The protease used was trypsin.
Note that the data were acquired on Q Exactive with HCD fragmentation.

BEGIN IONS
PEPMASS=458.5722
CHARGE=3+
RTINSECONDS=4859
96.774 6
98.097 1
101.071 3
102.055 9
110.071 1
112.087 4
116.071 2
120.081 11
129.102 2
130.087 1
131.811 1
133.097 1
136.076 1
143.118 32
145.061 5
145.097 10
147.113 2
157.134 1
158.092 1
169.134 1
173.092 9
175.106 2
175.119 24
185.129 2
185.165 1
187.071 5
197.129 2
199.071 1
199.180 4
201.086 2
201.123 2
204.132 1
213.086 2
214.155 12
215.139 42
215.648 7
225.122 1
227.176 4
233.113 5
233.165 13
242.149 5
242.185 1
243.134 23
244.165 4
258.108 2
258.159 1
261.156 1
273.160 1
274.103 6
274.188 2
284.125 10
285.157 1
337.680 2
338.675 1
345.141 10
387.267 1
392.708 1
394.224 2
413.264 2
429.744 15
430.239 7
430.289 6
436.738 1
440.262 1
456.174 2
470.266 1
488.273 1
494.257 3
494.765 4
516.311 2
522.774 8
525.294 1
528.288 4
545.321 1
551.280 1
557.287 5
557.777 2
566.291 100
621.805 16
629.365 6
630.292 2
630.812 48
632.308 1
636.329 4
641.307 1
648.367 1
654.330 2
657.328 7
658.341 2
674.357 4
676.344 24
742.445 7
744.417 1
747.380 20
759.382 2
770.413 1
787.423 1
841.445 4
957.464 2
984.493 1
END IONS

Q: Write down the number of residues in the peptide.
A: Peptide length = 12 residues.

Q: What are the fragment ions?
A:
y1 175.119
y3 430.289
y3 2+ 215.648
y4 545.321
y4 2+ 273.160
y5 674.357
y5 2+ 337.680
y6 2+ 394.224
y7 2+ 429.744
y9 2+ 522.774
y10 2+ 566.291
y11 2+ 630.812
b2 243.134
y1-NH3 158.092
y3-NH3 413.264
y4-NH3 528.288
y5-NH3 657.328
y6-NH3 770.413
y7-NH3 841.445
y10-H2O 2+ 557.287
y10-NH3 2+ 557.777
y11-H2O 2+ 621.805
b2-H2O 225.122
a2 215.139
internal-SG 145.061
internal-AI-CO 157.134
internal-EA-CO 173.092
internal-AI 185.129
internal-GE 187.071
internal-EA 201.086
internal-GEA 258.108
internal-ESG 274.103
internal-SGEA 345.141
imm(E) 102.055
imm(R-NH3) 112.087

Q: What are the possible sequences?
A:
1) IESGEAIEDVRR (firm, 99%)

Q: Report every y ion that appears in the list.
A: y1, y3, y4, y5, y6, y7, y9, y10 and y11.

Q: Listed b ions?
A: b2.